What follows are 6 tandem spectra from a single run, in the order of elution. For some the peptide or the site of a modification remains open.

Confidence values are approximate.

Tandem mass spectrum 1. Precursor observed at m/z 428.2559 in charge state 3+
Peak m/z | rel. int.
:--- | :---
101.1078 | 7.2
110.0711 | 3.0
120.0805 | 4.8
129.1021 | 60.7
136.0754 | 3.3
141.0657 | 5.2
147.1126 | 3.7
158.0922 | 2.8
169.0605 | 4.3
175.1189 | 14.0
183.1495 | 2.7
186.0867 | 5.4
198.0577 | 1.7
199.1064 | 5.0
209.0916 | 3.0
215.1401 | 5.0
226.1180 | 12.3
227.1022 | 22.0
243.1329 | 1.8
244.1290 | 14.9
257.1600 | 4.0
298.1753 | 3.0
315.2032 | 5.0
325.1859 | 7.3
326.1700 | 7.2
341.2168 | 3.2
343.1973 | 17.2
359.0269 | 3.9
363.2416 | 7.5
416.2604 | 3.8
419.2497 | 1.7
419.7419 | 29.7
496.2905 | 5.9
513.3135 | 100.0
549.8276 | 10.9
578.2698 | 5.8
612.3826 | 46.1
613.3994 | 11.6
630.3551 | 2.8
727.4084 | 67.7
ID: unidentified

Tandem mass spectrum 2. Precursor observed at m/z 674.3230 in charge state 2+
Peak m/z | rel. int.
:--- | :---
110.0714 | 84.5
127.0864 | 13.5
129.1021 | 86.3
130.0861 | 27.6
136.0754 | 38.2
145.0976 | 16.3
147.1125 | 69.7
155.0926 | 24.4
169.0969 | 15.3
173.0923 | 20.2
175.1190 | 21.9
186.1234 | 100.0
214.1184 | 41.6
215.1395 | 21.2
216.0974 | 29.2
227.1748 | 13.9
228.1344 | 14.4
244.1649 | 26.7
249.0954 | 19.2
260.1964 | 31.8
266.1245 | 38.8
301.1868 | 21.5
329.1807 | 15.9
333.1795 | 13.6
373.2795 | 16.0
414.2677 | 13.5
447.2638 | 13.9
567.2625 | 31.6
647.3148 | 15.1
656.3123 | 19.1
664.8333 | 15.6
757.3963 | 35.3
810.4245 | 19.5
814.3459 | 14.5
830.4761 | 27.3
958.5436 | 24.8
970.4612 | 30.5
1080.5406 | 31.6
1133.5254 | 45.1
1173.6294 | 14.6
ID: NVYC[+57.0215]C[+57.0215]HVIGPK with an M+1 precursor, 0.99
Ion assignments: 147.1125 -> y1, 244.1649 -> y2, 301.1868 -> y3, 414.2677 -> y4, 810.4245 -> y7, 970.4612 -> y8, 1133.5254 -> y9, 567.2625 -> y9^2+, 214.1184 -> b2, 129.1021 -> y1-H2O, 130.0861 -> y1-NH3, 186.1234 -> a2, 110.0714 -> Imm-H, 136.0754 -> Imm-Y

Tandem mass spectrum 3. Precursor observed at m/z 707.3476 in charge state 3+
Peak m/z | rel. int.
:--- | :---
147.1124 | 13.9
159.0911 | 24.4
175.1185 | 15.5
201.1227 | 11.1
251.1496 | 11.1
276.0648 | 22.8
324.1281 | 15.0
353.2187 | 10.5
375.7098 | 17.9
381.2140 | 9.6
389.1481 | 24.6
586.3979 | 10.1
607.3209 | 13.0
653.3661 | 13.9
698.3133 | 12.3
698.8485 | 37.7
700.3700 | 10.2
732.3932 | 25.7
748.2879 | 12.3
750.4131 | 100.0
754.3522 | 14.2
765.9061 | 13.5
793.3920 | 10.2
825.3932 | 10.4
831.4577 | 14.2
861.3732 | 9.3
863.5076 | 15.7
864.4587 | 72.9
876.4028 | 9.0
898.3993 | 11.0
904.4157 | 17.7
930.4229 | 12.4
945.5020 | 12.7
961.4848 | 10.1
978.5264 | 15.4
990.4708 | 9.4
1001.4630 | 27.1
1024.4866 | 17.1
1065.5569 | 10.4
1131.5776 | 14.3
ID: LHENLM[+15.9949]ANNSDLPTYITR with an M+2 precursor, 0.75; else LHENLM[+15.9949]AN[+0.9840]NSDLPTYITR with an M+1 precursor, 0.10; else LHENLM[+15.9949]ANN[+0.9840]SDLPTYITR with an M+1 precursor, 0.10
Ion assignments, taking the likeliest candidate: 175.1185 -> y1, 653.3661 -> y5, 750.4131 -> y6, 375.7098 -> y6^2+, 863.5076 -> y7, 978.5264 -> y8, 1065.5569 -> y9, 251.1496 -> b2, 607.3209 -> b5, 754.3522 -> b6, 825.3932 -> b7, 732.3932 -> y6-H2O

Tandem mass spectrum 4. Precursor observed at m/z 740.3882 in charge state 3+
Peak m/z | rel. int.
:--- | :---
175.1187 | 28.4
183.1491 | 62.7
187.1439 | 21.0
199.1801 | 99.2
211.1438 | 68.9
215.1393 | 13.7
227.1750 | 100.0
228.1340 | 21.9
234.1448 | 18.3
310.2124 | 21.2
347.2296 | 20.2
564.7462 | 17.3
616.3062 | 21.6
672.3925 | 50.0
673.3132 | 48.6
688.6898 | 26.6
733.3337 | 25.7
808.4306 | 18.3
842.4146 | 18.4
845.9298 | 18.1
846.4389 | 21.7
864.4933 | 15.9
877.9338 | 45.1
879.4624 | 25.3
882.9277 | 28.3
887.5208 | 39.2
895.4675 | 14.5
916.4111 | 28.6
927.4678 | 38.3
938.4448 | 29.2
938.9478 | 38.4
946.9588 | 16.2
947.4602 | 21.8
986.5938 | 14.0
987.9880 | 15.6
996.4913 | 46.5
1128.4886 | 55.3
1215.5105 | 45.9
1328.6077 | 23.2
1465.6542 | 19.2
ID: LLVQSLVHLSPDNEGPTQDR with an M+1 precursor, 0.99
Ion assignments: 175.1187 -> y1, 616.3062 -> y5, 916.4111 -> y8, 1128.4886 -> y10, 564.7462 -> y10^2+, 1215.5105 -> y11, 1328.6077 -> y12, 1465.6542 -> y13, 733.3337 -> y13^2+, 882.9277 -> y16^2+, 946.9588 -> y17^2+, 996.4913 -> y18^2+, 227.1750 -> b2, 938.4448 -> y17-NH3^2+, 987.9880 -> y18-NH3^2+, 986.5938 -> b9-NH3, 199.1801 -> a2, 228.1340 -> int(VQ), 938.9478 -> y17-NH3^2+ isotope, 947.4602 -> y17^2+ isotope

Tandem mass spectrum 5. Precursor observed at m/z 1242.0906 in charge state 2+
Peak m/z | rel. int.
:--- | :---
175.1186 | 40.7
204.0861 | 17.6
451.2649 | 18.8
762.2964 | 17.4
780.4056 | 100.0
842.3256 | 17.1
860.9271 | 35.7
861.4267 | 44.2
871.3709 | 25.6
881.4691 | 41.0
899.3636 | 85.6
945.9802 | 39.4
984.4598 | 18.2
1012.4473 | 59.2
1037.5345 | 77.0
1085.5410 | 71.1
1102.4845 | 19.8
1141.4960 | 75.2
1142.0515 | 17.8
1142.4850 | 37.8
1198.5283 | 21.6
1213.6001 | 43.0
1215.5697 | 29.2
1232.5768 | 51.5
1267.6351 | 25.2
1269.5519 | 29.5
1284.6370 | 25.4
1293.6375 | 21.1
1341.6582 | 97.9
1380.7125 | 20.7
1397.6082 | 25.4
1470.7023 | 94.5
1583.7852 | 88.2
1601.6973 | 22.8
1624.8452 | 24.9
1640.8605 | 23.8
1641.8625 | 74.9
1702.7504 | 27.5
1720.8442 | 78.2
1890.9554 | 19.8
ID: SC[+57.0215]QTDGLHLEGAQGFTPTMYIR with an M+1 precursor, 0.99
Ion assignments: 175.1186 -> y1, 451.2649 -> y3, 780.4056 -> y6, 1085.5410 -> y9, 1213.6001 -> y10, 1284.6370 -> y11, 1341.6582 -> y12, 1470.7023 -> y13, 1583.7852 -> y14, 1720.8442 -> y15, 860.9271 -> y15^2+, 1890.9554 -> y17, 945.9802 -> y17^2+, 899.3636 -> b8, 1012.4473 -> b9, 1141.4960 -> b10, 1269.5519 -> b12, 1397.6082 -> b13, 1601.6973 -> b15, 1702.7504 -> b16, 871.3709 -> a8, 984.4598 -> a9, 1232.5768 -> precursor-H2O^2+, 861.4267 -> y15^2+ isotope

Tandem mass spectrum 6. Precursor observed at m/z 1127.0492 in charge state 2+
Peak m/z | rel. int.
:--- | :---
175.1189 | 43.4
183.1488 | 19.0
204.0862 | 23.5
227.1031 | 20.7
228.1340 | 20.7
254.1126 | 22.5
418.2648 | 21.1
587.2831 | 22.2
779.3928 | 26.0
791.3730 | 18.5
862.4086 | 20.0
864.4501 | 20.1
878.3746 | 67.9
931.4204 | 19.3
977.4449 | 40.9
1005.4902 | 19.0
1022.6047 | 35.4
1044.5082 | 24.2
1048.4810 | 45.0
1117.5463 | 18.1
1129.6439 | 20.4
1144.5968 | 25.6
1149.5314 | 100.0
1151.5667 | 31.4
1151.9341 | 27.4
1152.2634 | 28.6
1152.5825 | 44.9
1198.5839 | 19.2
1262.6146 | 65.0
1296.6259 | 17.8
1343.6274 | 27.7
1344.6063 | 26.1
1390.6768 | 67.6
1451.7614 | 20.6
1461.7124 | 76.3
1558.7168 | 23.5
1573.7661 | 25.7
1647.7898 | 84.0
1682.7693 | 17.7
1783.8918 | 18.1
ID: FSPSSVWAQITAVNMQNSER with an M+1 precursor, 0.90
Ion assignments: 175.1189 -> y1, 878.3746 -> y7, 977.4449 -> y8, 1048.4810 -> y9, 1149.5314 -> y10, 1262.6146 -> y11, 1390.6768 -> y12, 1461.7124 -> y13, 1647.7898 -> y14, 791.3730 -> b7, 862.4086 -> b8, 587.2831 -> b6-H2O, 1117.5463 -> precursor-H2O^2+

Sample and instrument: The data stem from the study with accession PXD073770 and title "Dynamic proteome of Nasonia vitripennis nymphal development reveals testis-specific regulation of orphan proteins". Source organism: Nasonia vitripennis. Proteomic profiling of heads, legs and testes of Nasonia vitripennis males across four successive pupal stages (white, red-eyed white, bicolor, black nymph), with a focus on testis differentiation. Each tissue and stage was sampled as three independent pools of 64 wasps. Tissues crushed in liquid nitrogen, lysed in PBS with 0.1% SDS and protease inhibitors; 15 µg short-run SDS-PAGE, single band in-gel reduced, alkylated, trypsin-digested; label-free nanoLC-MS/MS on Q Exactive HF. Proteolysis was carried out with trypsin. The mass spectrometer was Q Exactive HF.